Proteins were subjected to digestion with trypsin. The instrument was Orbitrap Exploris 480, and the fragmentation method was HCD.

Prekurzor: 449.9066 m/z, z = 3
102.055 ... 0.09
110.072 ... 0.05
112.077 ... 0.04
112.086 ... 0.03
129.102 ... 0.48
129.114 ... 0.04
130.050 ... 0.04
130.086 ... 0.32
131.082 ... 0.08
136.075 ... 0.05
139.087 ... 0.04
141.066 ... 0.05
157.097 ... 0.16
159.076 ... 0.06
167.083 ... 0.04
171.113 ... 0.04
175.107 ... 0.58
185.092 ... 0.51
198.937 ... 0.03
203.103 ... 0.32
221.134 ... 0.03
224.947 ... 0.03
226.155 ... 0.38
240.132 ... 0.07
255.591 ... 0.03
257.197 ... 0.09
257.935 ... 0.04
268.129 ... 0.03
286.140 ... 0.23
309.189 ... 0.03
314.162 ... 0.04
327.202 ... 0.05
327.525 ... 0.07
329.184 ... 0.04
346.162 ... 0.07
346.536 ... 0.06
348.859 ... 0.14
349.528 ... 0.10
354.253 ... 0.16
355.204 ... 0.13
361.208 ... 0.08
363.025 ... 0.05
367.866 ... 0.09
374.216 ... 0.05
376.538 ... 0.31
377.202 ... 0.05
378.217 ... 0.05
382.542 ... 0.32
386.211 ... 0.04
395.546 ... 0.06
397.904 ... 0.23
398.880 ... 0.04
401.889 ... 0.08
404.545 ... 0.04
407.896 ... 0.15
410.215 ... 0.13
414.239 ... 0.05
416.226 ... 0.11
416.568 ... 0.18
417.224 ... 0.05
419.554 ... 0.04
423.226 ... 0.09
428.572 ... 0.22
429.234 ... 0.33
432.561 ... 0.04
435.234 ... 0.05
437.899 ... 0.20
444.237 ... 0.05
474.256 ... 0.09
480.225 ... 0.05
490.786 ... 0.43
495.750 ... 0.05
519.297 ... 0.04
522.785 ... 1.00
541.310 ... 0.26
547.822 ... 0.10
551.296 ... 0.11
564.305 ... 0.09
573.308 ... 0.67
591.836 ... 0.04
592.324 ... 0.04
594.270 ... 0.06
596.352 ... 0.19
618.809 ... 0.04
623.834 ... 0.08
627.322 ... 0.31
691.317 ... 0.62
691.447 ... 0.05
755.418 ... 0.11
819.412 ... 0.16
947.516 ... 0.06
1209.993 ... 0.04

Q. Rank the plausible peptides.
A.
1) TTTPKKPNSAM[+15.9949]R (99%)

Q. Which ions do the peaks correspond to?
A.
ion	m/z
imm. R-NH3	112.086
imm. R	129.114
a2	175.107
b2-H2O	185.092
b2	203.103
b3-H2O	286.140
y6-CH4SO²⁺	314.162
int TPK	327.202
y6²⁺	346.162
y9³⁺	348.859
int PKK	354.253
y10³⁺	382.542
y7²⁺	410.215
y11³⁺	416.226
parent-CH4SO³⁺	428.572
parent-NH3³⁺	444.237
y8²⁺	474.256
y4	480.225
y9-CH4SO²⁺	490.786
y9²⁺	522.785
y10-CH4SO²⁺	541.310
y10-H2O²⁺	564.305
y10²⁺	573.308
y11-CH4SO²⁺	591.836
y5	594.270
y11²⁺	623.834
y6-CH4SO	627.322
y6	691.317
y7-CH4SO	755.418
y7	819.412
y8	947.516